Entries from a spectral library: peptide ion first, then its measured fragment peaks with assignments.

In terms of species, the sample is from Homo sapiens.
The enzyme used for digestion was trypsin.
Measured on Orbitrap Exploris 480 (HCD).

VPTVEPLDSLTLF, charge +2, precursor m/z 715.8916
Peak: 110.071 / 14
Peak: 120.080 / 37 "Imm-F"
Peak: 129.102 / 14
Peak: 130.087 / 14
Peak: 131.070 / 10
Peak: 133.086 / 100
Peak: 133.097 / 8
Peak: 136.075 / 9
Peak: 145.085 / 7
Peak: 147.113 / 15
Peak: 159.092 / 9
Peak: 166.086 / 19 "y1"
Peak: 177.112 / 40
Peak: 187.144 / 16
Peak: 197.128 / 13 "b2"
Peak: 201.123 / 9
Peak: 215.138 / 13
Peak: 227.678 / 8
Peak: 247.058 / 8
Peak: 248.159 / 9
Peak: 275.051 / 10
Peak: 279.169 / 27 "y2"
Peak: 284.161 / 9
Peak: 308.159 / 8 "VEP-H2O internal"
Peak: 326.171 / 7 "VEP internal"
Peak: 363.714 / 8
Peak: 397.247 / 6 "b4"
Peak: 403.108 / 8
Peak: 404.112 / 15
Peak: 427.218 / 8 "PTVE internal"
Peak: 442.115 / 7
Peak: 460.736 / 6
Peak: 471.174 / 13
Peak: 526.288 / 29 "b5"
Peak: 527.281 / 11
Peak: 558.623 / 6
Peak: 558.800 / 10
Peak: 567.802 / 27
Peak: 576.813 / 8
Peak: 601.989 / 10
Peak: 602.332 / 20
Peak: 609.321 / 14
Peak: 610.343 / 10
Peak: 657.312 / 6
Peak: 665.821 / 7
Peak: 712.455 / 8
Peak: 713.384 / 6
Peak: 726.400 / 10
Peak: 730.424 / 11
Peak: 736.420 / 12 "b7"
Peak: 781.912 / 17
Peak: 827.470 / 7
Peak: 836.341 / 7
Peak: 851.452 / 27 "b8"
Peak: 852.444 / 10
Peak: 920.466 / 22 "b9-H2O"
Peak: 938.466 / 38 "b9"
Peak: 939.484 / 13
Peak: 990.571 / 10
Peak: 1033.564 / 6 "b10-H2O"
Peak: 1034.565 / 7 "b10-H2O iso1"
Peak: 1051.573 / 10 "b10"
Peak: 1134.599 / 53 "b11-H2O"
Peak: 1152.609 / 14 "b11"
Reliability: very high

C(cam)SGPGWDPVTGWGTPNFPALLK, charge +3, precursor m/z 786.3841
Peak: 130.065 / 17
Peak: 132.081 / 4
Peak: 133.043 / 4 "a1"
Peak: 147.112 / 10 "y1"
Peak: 157.061 / 4
Peak: 159.076 / 4 "TG internal"
Peak: 159.091 / 64 "Imm-W"
Peak: 169.133 / 7
Peak: 212.103 / 9 "PN internal"
Peak: 216.113 / 7 "GW-CO internal"
Peak: 220.075 / 5 "a2"
Peak: 244.108 / 12 "GW internal"
Peak: 248.070 / 11 "b2"
Peak: 260.196 / 9 "y2"
Peak: 263.139 / 6
Peak: 280.165 / 4 "PVT-H2O internal"
Peak: 282.182 / 5 "PAL internal"
Peak: 287.081 / 6 "b3-H2O"
Peak: 298.177 / 6 "PVT internal"
Peak: 305.094 / 8 "b3"
Peak: 345.154 / 9 "TGW internal"
Peak: 359.172 / 5 "PNF internal"
Peak: 402.177 / 6 "TGWG internal"
Peak: 429.166 / 17
Peak: 450.270 / 38 "y8^2"
Peak: 456.186 / 17 "PGWD internal"
Peak: 457.196 / 5
Peak: 459.169 / 5 "b5"
Peak: 485.216 / 5
Peak: 491.791 / 4 "y9-H2O^2"
Peak: 500.796 / 7 "y9^2"
Peak: 513.202 / 12
Peak: 520.295 / 9 "y10-H2O^2"
Peak: 541.369 / 31 "y5"
Peak: 600.234 / 5
Peak: 613.344 / 5 "y11-H2O^2"
Peak: 617.251 / 8 "a6"
Peak: 628.311 / 5
Peak: 640.348 / 8 "PNFPAL internal"
Peak: 645.242 / 17 "b6"
Peak: 656.298 / 5
Peak: 688.440 / 15 "y6"
Peak: 692.373 / 6 "y13-H2O^2"
Peak: 742.262 / 11 "b7-H2O"
Peak: 753.428 / 6
Peak: 760.270 / 45 "b7"
Peak: 790.438 / 7 "y15-H2O^2"
Peak: 802.479 / 14 "y7"
Peak: 810.374 / 4
Peak: 899.534 / 100 "y8"
Peak: 956.389 / 21 "b9"
Peak: 1000.597 / 11 "y9"
Peak: 1001.585 / 6
Peak: 1039.607 / 14 "y10-H2O"
Peak: 1040.627 / 7
Peak: 1057.619 / 43 "y10"
Peak: 1096.459 / 6 "b11-H2O"
Peak: 1114.464 / 22 "b11"
Peak: 1243.678 / 6 "y11"
Peak: 1282.690 / 6 "y12-H2O"
Peak: 1300.715 / 10 "y12"
Peak: 1301.702 / 7
Peak: 1383.745 / 8 "y13-H2O"
Peak: 1401.750 / 12 "y13"
Reliability: very high